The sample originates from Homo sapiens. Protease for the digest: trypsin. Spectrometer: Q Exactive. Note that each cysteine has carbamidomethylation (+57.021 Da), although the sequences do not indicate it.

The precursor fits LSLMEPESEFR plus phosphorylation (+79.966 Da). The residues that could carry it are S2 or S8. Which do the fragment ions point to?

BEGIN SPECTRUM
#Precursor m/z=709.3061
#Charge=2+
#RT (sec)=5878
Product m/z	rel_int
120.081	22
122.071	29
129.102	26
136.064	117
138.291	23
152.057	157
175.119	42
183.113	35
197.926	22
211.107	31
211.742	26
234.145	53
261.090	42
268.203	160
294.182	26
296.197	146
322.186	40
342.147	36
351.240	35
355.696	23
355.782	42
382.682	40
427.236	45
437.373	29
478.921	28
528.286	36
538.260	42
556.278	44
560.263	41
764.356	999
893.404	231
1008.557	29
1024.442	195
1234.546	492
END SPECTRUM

Take y6+ at 764.356, y7+ at 893.404 and y8+ at 1024.442: this evidence fits S2 and not S8. The residue carrying it is S2: LS[+79.9663]LMEPESEFR.

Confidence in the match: very strong, 99%
Ions assigned: 120.081 [imm F]; 175.119 [y1+]; 183.113 [b2-H3PO4+]; 261.090 [internal ME]; 296.197 [b3-H3PO4+]; 322.186 [y2+]; 382.682 [y6++]; 427.236 [b4-H3PO4+]; 538.260 [y4+]; 556.278 [b5-H3PO4+]; 560.263 [y9-H2O++]; 764.356 [y6+]; 893.404 [y7+]; 1024.442 [y8+]